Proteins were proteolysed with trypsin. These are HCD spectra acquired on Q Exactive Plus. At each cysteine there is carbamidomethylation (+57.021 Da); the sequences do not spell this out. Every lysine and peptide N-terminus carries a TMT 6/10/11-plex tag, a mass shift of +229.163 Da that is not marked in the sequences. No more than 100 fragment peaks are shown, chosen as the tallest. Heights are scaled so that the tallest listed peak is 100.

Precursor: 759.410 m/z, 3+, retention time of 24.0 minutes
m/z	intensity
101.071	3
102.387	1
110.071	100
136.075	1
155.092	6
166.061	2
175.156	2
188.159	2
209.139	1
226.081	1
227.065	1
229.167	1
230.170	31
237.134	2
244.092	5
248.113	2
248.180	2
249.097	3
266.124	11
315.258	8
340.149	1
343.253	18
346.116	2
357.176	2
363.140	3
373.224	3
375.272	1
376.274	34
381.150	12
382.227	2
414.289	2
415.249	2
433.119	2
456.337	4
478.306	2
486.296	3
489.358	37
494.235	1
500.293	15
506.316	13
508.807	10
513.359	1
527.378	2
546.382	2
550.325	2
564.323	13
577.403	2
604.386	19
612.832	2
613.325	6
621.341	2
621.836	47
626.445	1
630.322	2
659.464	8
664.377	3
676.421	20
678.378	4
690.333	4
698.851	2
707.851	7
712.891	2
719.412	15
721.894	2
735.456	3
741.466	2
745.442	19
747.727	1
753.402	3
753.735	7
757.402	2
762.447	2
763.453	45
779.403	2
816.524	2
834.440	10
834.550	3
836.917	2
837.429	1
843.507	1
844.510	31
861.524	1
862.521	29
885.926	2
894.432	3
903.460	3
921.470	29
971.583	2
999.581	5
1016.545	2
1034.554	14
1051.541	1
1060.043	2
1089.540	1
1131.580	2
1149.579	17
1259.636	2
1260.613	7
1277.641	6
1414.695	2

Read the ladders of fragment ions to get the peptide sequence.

With m/z 759.410 and charge 3+, the precursor has a neutral mass of 2275.208 Da.

y ions, from the C-terminus, starting at water plus a proton (19.018):
y1 376.274: +357.256 = K(+229.16)
y2 489.358: +113.084 = L/I
y3 604.386: +115.028 = D
y4 719.412: +115.026 = D
y5 834.440: +115.028 = D
y6 921.470: +87.030 = S
y7 1034.554: +113.084 = L/I
y8 1149.579: +115.025 = D
y9 1277.641: +128.062 = Q
y10 1414.695: +137.054 = H
MH+ - last y ion: 861.52 = an open gap

Reading from the N-terminal end, the b series starts at a proton (1.007):
b1 343.253: +342.246 = L/I with the terminal +229.16
b2 506.316: +163.063 = Y
b4 676.421: +170.105 = a gap consistent with A + V, or G + L/I
b5 763.453: +87.032 = S
b6 862.521: +99.068 = V
b7 999.581: +137.060 = H

That gives LY{170.105}SVHQDLSDDDLK; these steps do not settle the rest. Leu and Ile weigh the same, so both are written L.

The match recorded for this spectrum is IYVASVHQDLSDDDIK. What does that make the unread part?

The gap of 170.105 is VA, calculated 170.106.
Total: 2275.210 Da calculated, 2275.208 Da from the precursor.

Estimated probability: 99%
Fragment assignments: y1 (376.274); y2 (489.358); y3 (604.386); y4 (719.412); y5 (834.440); y6 (921.470); y7 (1034.554); y8 (1149.579); y9 (1277.641); y10 (1414.695); y10²⁺ (707.851); b1 (343.253); b2 (506.316); b4 (676.421); b5 (763.453); b6 (862.521); b7 (999.581); b7²⁺ (500.293); b8²⁺ (564.323); b9²⁺ (621.836); b10²⁺ (678.378); b11²⁺ (721.894); b12²⁺ (779.403); b13²⁺ (836.917); b14²⁺ (894.432); y6-H2O (903.460); y7-H2O (1016.545); y9-H2O (1259.636); y9-NH3 (1260.613); y9-H2O²⁺ (630.322); y10-H2O²⁺ (698.851); b5-H2O (745.442); b6-H2O (844.510); b9-H2O²⁺ (612.832); b9-NH3²⁺ (613.325); b11-H2O²⁺ (712.891); b14-NH3²⁺ (885.926); a1 (315.258); a5 (735.456); a7 (971.583); prec-H2O³⁺ (753.402); prec-NH3³⁺ (753.735); internal-VH-CO (209.139); internal-VH (237.134); internal-QD (244.092); internal-HQ (266.124); internal-QDL (357.176); internal-HQD (381.150); internal-SDDD (433.119); internal-HQDL (494.235); Q immonium (101.071); H immonium (110.071); Y immonium (136.075); whole tag (230.170)